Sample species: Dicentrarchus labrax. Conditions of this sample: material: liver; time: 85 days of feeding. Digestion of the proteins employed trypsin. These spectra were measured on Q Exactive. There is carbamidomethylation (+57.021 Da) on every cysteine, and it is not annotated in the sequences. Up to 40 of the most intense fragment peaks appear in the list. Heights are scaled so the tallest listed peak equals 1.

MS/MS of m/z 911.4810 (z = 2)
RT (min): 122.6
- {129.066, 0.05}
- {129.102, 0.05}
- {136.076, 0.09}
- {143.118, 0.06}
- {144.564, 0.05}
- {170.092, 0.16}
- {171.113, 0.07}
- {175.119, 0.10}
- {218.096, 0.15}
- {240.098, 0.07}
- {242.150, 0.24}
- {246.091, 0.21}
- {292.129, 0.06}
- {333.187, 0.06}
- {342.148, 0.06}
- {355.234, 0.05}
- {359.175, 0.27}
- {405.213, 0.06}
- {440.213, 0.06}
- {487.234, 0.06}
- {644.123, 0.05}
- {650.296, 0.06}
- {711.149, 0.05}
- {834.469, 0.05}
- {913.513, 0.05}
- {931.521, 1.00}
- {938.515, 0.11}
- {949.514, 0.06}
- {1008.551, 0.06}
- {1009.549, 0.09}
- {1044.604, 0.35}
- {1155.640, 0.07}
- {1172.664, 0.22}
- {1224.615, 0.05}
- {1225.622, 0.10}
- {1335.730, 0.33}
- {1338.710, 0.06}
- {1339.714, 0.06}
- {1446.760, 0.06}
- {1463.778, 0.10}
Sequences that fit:
  NMLQYQLPSSLTSLAR (prob. 99%)
Mods: none
Calculated monoisotopic mass: 1820.9455 Da
Mass error: +1.1 ppm
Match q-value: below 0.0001
Protein: P-type phospholipid transporter (LOC127354138, A0A8C4HAU3)
Protein positions: 2193-2208
Peak identities: 931.521 -> y9, 1044.604 -> y10, 1335.730 -> y12, 359.175 -> b3, 242.150 -> int. LQ, 1172.664 -> y11, 246.091 -> b2, 218.096 -> a2, 175.119 -> y1, 1463.778 -> y13, 136.076 -> imm(Y), 1155.640 -> y11-17, 650.296 -> b5, 405.213 -> int. LQY, 292.129 -> int. QY, 342.148 -> b3-17, 487.234 -> b4, 1446.760 -> y13-17, 913.513 -> y9-18, 834.469 -> y8